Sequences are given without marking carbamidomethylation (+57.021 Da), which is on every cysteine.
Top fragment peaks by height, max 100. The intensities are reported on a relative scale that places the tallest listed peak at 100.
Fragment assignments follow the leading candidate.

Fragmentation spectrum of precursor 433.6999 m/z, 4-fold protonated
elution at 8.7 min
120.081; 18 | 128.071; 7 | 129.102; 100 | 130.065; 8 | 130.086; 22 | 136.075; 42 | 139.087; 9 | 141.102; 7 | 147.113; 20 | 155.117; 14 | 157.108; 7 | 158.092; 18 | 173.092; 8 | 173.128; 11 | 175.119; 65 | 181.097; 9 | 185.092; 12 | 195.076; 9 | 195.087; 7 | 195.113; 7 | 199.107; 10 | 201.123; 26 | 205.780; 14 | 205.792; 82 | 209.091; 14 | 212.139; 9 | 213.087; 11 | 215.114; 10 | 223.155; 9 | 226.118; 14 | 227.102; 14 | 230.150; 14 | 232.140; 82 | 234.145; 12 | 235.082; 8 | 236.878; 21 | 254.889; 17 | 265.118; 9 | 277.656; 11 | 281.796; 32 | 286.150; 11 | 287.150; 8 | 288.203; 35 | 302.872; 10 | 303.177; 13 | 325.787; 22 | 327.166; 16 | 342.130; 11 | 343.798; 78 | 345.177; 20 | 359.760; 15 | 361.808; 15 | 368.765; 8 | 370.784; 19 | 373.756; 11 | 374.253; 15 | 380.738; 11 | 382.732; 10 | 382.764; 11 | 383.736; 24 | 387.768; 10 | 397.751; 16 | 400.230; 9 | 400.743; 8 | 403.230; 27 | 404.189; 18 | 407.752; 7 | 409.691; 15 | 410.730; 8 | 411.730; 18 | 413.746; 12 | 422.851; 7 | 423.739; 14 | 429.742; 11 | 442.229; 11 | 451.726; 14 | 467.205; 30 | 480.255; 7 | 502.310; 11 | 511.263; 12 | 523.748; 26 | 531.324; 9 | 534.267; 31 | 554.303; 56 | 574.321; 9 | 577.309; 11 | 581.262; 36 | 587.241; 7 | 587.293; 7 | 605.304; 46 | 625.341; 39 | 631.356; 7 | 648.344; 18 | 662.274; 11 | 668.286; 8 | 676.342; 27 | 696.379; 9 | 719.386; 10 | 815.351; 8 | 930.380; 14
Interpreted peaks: y1-18 (157.108), y1-17 (158.092), b3(2+) (173.092), y1 (175.119), b2-18 (212.139), y2-17 (215.114), b2 (230.150), y2 (232.140), b3-18 (327.166), int DPE (342.130), b3 (345.177), y4 (404.189), y7(2+) (409.691), b4 (442.229), y8(2+) (467.205), y9(2+) (523.748), y10(2+) (581.262), y6 (662.274), b6-18 (668.286)
Interpretation: TKDPEDLDREEGN(+0.98)GR
Confidence: 0.98
Modified residues: deamidation on N13
Backbone bonds with an ion: 11 of 14
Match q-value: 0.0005
From protein: Nexilin (Nexn, Q7TPW1)
Residues: 121-135
Order taken from the database: T1-K2, G12-N13

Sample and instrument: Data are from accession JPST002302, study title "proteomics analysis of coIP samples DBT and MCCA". In terms of species, the sample is from Mus musculus. Enzyme used for proteolysis: trypsin. The mass spectrometer used was Q Exactive, with HCD as the fragmentation method.